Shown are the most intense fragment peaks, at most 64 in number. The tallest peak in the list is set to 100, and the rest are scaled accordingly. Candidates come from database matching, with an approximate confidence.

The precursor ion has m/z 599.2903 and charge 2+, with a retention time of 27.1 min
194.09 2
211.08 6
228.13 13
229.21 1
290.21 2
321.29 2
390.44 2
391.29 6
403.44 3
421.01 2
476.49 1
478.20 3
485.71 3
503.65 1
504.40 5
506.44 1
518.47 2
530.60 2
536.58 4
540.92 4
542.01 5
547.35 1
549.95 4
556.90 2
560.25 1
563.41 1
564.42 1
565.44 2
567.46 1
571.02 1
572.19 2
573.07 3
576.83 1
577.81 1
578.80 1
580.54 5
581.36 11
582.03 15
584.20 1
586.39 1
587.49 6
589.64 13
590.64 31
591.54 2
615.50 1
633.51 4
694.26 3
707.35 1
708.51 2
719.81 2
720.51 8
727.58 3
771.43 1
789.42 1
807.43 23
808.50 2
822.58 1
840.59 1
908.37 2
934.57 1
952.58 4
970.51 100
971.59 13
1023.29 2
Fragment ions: y8 = 970.51 | precursor-H2O++ = 590.64 | y7 = 807.43 | b2 = 228.13 | y8 M+1 = 971.59 | y6 = 720.51 | b2-NH3 = 211.08 | b3 = 391.29 | y4 = 504.40 | y9++ = 549.95 | y5 = 633.51 | y8-H2O = 952.58 | y8++ = 485.71 | b6 = 694.26 | y3 = 403.44 | b4 = 478.20 | y7 M+1 = 808.50 | y2 = 290.21
Peptide call: VQYSSETLDR
Reliability: 0.99
Other contenders: n/a
Calculated mass: 1196.5673 Da; Mass error: -1.1 ppm; Share of listed intensity explained: 66%; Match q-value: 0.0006; Neutral mass: 1196.566 Da; Stretches of unproven order: D9-R10

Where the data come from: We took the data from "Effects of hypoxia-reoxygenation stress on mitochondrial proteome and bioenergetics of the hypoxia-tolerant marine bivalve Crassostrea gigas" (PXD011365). Organism: Magallana gigas. The protein sample was treated with trypsin for digestion. The spectra were recorded with CID fragmentation. Expect fragment mass errors of up to 0.5 m/z.